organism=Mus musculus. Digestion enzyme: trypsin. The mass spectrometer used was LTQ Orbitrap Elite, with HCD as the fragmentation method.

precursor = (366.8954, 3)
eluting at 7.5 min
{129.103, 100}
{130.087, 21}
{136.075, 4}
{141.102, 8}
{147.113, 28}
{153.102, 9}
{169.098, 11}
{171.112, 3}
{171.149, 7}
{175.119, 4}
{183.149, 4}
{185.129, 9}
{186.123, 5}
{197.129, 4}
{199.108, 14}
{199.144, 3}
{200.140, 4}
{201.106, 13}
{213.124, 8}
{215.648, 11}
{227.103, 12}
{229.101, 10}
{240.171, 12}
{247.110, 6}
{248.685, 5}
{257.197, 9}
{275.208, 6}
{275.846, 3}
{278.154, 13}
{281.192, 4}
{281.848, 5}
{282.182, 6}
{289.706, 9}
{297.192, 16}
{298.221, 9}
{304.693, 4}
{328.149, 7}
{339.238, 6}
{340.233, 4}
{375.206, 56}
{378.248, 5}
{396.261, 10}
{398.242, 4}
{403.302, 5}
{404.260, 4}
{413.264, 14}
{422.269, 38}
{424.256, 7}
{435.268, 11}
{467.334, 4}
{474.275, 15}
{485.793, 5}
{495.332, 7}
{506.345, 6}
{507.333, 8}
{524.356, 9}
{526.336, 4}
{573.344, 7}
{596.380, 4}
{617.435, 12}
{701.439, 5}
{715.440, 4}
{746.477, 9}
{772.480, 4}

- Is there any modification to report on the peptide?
  Modifications to report: none.

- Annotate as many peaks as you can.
  147.113 y1 +K
278.154 y2 +M
375.206 y3 +P
474.275 y4 +V
573.344 y5 +V
701.439 y6 +K
772.480 y7 +A
435.268 y8++ +P
485.793 y9++ +T
398.242 b4
526.336 b5 +K
129.103 y1-H2O
130.087 y1-NH3
213.124 b2-NH3
304.693 b6-NH3++
297.192 int. PAK
396.261 int. PAKV
495.332 int. PAKVV

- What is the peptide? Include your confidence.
  KTPAKVVPMK, 0.99

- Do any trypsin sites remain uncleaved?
  Count: 2. Location: after K1 and K5.

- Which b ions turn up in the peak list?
  b4 and b5.